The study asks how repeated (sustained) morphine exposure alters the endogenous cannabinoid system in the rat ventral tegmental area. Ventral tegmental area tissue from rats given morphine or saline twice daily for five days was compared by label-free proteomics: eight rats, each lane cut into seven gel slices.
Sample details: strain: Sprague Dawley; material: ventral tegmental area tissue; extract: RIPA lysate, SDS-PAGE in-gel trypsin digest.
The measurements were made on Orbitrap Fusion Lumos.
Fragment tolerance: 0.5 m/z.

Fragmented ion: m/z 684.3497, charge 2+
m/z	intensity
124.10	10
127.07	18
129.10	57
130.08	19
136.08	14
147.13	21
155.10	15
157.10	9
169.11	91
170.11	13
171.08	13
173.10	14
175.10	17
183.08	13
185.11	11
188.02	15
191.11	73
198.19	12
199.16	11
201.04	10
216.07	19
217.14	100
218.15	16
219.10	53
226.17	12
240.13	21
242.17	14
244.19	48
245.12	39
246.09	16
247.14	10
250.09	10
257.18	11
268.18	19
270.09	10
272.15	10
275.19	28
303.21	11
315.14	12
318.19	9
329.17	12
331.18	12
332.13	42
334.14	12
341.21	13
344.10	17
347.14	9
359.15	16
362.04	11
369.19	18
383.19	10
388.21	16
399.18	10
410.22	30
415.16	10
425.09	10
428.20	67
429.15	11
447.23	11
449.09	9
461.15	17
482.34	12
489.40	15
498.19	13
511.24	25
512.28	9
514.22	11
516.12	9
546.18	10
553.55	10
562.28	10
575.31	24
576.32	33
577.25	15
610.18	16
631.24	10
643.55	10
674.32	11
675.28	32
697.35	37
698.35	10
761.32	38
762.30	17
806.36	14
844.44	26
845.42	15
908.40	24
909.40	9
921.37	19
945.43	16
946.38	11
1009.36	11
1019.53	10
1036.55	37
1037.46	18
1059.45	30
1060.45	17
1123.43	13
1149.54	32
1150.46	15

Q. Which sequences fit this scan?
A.
#1 M[+15.9949]ALDDMVSTLKK | 0.99

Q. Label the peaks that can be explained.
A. 147.13 is y1 | 275.19 is y2 | 388.21 is y3 | 489.40 is y4 | 576.32 is y5 | 806.36 is y7 | 921.37 is y8 | 1036.55 is y9 | 1149.54 is y10 | 575.31 is y10^2 | 219.10 is b2 | 332.13 is b3 | 447.23 is b4 | 562.28 is b5 | 129.10 is y1-H2O | 257.18 is y2-H2O | 1019.53 is y9-NH3 | 201.04 is b2-H2O | 191.11 is a2 | 577.25 is y5 13C | 1037.46 is y9 13C | 1150.46 is y10 13C

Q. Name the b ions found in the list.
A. b2, b3, b4 and b5.

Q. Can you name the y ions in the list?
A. y1, y2, y3, y4, y5, y7, y8, y9 and y10.

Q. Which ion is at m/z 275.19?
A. For m/z 275.19, the assignment is y2: the last 2 residues (KK), charge 1+.

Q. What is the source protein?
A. T-complex protein 1 subunit gamma (Cct3, Q6P502), residues 128 to 139.